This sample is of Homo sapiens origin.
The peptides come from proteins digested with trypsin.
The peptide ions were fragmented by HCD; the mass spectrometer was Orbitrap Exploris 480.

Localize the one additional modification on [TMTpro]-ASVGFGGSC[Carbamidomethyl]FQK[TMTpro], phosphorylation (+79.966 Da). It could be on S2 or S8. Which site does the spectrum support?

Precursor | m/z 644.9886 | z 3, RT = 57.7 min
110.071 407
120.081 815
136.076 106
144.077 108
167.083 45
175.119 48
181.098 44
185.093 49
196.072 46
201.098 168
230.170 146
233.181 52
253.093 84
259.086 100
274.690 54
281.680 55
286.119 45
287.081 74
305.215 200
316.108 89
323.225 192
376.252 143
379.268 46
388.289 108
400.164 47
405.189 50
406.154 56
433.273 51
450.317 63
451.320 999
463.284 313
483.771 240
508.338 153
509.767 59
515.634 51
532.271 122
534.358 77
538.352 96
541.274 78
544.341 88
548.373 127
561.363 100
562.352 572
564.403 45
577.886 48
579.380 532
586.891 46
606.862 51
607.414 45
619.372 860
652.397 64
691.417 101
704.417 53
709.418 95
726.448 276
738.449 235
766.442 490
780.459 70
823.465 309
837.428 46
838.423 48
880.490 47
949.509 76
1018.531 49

[TMTpro]-ASVGFGGS[Phospho]C[Carbamidomethyl]FQK[TMTpro], modified at S8. Supporting ion data: b2 at 463.284, b4 at 619.372 and b5 at 766.442. Fit: S8, not S2.

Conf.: 99%
Fragment assignments: 451.320 -> y1; 619.372 -> b4; 120.081 -> imm F; 562.352 -> b3; 579.380 -> y2; 766.442 -> b5; 463.284 -> b2; 823.465 -> b6; 726.448 -> y3; 738.449 -> a5; 305.215 -> tag ion; 376.252 -> b1; 709.418 -> y3-NH3; 544.341 -> b3-H2O; 534.358 -> a3; 949.509 -> b8-H3PO4; 281.680 -> y2-NH3 2+; 880.490 -> b7